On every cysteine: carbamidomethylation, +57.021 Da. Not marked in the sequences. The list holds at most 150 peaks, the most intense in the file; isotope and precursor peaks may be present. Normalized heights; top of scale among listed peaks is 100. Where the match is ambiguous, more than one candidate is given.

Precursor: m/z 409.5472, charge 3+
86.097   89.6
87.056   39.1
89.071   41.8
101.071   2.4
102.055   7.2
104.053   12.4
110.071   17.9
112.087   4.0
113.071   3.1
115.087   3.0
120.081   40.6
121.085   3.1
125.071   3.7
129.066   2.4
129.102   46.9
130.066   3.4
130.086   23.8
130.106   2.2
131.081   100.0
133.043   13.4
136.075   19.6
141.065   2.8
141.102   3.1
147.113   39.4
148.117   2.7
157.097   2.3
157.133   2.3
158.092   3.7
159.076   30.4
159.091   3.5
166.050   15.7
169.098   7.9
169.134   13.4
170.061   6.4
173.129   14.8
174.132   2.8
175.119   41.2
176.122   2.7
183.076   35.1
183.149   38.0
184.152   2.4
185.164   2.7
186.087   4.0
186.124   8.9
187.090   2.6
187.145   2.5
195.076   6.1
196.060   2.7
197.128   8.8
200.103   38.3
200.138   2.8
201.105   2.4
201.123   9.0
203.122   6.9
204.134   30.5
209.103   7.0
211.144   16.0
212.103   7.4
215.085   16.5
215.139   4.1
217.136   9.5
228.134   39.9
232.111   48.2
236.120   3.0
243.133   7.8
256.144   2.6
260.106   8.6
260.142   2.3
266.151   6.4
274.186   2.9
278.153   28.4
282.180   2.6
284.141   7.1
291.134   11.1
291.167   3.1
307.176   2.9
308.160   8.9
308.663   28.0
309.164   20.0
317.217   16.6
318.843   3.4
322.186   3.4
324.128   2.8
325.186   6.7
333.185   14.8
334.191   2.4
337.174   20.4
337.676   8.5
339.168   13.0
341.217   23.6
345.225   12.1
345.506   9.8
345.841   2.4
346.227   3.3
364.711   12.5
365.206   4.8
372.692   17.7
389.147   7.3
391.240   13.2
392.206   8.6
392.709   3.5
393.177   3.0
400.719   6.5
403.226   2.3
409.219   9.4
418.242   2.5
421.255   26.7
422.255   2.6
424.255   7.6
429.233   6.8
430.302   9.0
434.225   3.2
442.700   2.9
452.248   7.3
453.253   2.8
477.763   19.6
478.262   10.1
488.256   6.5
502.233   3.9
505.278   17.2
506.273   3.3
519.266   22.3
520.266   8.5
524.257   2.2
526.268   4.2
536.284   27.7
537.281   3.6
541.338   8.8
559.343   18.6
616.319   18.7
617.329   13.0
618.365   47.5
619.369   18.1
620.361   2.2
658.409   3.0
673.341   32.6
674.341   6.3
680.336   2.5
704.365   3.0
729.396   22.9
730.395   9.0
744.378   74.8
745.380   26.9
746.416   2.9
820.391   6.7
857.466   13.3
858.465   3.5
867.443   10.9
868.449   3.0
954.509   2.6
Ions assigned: y1 +R (175.119), y2 +V (274.186), y3 +F (421.255), y4 +D (536.284), y5 +H (673.341), y5 2+ (337.174), y6 +A (744.378), y6 2+ (372.692), y7 +I (857.466), y7 2+ (429.233), y8 +P (954.509), y8 2+ (477.763), y8 3+ (318.843), b2 +SA (159.076), y1-NH3 (158.092), y9-NH3 2+ (526.268), b2-H2O (141.065), a2 (131.081), PIA internal (282.180), IAH internal (322.186), AHD internal (324.128), NPI internal (325.186), imm. L/I (86.097), imm. N (87.056), imm. H (110.071), imm. R-NH3 (112.087), imm. F (120.081), imm. F isotope (121.085), y1 isotope (176.122), y5 2+ isotope (337.676), y3 isotope (422.255), y8 2+ isotope (478.262), y5 isotope (674.341), y6 isotope (745.380), y7 isotope (858.465)
Best match: SANPIAHDFVR 0.99
Calculated monoisotopic mass: 1225.6204 Da
Bonds covered: 9 of 10
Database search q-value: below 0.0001
Protein: Phosphatidylinositol-specific phospholipase C X domain-containing protein (DPMN_137937, A0A9D4G5N2)
Location: 244-254
Species: Dreissena polymorpha
Neutral mass: 1225.620 Da

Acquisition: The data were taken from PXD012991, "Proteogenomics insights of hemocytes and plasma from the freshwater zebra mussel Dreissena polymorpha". Origin (species): Dreissena polymorpha. Digestion protease: trypsin. These spectra were measured on Q Exactive.